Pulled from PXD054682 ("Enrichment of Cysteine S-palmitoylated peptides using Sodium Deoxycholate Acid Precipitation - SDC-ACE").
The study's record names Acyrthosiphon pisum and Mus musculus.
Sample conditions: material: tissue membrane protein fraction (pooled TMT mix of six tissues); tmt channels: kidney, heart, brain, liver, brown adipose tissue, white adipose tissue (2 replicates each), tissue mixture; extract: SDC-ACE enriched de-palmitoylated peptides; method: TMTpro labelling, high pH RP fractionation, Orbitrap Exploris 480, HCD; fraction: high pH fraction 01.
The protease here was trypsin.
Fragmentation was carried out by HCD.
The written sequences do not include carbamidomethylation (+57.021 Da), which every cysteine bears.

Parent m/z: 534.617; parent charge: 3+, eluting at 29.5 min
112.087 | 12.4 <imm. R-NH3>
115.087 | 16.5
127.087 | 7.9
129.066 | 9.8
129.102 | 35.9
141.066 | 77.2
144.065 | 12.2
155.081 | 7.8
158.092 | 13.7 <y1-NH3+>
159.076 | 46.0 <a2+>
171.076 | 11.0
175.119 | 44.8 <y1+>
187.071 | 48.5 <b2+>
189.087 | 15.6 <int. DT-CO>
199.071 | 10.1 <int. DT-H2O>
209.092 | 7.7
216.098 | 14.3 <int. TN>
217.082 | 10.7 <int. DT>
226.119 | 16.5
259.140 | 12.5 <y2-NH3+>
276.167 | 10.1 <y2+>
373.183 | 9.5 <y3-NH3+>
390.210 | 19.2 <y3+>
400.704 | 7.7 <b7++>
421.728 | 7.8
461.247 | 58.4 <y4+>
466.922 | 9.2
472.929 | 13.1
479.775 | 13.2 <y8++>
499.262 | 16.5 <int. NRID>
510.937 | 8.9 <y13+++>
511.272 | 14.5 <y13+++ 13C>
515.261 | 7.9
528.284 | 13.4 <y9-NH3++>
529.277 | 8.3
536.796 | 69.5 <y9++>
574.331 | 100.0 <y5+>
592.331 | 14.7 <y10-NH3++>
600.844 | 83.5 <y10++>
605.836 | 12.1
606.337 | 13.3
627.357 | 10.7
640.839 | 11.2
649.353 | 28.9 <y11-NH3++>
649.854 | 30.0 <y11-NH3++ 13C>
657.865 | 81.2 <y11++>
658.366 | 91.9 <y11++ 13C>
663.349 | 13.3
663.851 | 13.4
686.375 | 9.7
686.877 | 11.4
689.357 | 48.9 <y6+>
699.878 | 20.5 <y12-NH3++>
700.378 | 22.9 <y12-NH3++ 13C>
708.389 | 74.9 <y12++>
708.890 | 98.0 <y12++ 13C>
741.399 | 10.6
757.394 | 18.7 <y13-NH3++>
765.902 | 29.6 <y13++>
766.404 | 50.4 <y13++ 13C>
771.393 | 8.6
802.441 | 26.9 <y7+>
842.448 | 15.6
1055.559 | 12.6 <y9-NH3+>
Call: ADTNKNRIDIANTR [almost certain]
Chemical formula: C64H112N24O24 | Monoisotopic mass: 1600.8281 Da | Intensity explained: 77% | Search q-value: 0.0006 | Protein match: Synaptosomal-associated protein 23 (Snap23, O09044) | Location: 190-203 | Taxon: Mus musculus | Observed mass: 1600.829 Da | Order not shown by the fragments: none